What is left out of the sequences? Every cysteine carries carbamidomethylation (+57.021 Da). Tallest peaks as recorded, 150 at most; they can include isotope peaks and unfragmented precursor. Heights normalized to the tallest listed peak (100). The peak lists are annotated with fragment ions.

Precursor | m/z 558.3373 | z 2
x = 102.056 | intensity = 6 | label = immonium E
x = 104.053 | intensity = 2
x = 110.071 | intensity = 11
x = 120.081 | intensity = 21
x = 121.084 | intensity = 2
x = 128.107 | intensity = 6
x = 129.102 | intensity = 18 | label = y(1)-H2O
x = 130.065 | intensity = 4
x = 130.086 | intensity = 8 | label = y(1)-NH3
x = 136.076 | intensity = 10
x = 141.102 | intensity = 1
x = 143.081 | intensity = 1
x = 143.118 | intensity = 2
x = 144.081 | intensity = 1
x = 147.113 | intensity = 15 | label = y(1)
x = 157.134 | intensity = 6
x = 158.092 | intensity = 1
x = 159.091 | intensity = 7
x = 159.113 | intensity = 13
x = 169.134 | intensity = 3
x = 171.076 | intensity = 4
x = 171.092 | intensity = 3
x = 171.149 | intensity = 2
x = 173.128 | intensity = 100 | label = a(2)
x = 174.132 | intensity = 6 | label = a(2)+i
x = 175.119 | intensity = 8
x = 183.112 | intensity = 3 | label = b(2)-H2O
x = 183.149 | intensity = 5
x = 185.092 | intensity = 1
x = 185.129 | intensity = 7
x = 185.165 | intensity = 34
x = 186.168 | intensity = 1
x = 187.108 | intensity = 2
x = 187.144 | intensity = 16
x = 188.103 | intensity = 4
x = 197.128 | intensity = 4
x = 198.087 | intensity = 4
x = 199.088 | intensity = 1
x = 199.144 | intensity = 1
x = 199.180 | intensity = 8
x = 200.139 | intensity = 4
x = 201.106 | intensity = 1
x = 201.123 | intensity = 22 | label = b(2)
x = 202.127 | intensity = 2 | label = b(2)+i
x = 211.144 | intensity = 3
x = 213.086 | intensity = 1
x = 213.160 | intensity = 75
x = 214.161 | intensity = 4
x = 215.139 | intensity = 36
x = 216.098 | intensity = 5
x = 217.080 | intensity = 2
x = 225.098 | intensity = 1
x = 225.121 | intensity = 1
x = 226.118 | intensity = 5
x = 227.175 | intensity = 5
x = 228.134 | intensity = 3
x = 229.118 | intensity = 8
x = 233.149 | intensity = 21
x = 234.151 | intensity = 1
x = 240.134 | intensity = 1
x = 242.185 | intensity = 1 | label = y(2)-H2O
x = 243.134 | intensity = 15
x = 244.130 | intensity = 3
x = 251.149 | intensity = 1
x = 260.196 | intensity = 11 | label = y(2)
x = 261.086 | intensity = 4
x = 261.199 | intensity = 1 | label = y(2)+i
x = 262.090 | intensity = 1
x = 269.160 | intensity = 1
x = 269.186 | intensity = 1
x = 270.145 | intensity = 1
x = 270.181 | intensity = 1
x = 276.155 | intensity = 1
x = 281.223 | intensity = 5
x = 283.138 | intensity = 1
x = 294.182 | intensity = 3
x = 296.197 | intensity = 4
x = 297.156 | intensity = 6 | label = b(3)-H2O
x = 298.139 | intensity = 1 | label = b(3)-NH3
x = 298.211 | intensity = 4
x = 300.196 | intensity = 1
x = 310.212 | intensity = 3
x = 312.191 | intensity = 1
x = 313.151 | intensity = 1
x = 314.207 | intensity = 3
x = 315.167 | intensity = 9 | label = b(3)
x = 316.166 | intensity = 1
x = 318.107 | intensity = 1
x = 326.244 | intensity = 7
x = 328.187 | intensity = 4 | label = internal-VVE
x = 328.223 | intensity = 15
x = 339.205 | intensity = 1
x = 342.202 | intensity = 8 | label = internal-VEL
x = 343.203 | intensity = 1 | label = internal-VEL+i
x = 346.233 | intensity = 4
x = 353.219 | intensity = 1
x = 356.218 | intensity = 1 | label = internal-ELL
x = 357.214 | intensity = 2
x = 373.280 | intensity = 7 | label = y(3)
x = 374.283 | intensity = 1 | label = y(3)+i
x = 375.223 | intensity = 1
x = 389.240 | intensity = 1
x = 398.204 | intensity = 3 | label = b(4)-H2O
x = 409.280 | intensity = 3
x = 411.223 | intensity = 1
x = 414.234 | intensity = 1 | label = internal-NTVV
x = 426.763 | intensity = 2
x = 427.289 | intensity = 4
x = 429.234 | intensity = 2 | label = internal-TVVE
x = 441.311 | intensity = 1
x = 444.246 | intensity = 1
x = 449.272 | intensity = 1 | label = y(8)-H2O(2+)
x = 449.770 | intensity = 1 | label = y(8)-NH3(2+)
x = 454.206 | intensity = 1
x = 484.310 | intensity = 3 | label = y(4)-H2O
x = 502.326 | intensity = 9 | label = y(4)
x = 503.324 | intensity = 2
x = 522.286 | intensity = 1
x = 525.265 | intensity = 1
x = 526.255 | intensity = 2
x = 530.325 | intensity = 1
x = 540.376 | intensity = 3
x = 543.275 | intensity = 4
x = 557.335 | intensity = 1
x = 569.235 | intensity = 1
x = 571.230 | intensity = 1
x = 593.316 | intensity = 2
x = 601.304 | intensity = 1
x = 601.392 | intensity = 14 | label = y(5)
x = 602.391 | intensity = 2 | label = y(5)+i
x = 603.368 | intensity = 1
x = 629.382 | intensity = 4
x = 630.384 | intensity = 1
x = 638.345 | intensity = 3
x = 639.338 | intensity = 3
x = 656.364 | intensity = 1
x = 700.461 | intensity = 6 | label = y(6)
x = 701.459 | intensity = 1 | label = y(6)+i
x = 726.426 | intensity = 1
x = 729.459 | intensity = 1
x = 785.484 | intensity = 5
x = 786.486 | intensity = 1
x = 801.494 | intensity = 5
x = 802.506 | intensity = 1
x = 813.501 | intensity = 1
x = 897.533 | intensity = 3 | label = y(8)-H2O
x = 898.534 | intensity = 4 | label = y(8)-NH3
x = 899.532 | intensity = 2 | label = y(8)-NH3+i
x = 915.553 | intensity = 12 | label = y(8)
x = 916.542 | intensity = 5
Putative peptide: SINTVVELLK [0.99]
Mods: none | Theoretical neutral mass: 1114.6598 Da | Error: +0.2 ppm | Cleavages seen: 8 of 9 | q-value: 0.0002 | Source protein: GTPase FZO1 (uvs-5, Q7RXS3) | Position in protein: 128-137 | Protein's organism: Neurospora crassa | Precursor neutral mass: 1114.660 Da

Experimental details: Sample: Neurospora crassa. Conditions of this sample: strain: FGSC 2489; genotype: wild type; medium: Vogel's salts, pre-grown on 2% sucrose; treatment: glucomannodextrins; dose: 2 mM; time: 2 minute. Proteins were digested with trypsin. Tandem mass spectra were obtained on Q Exactive.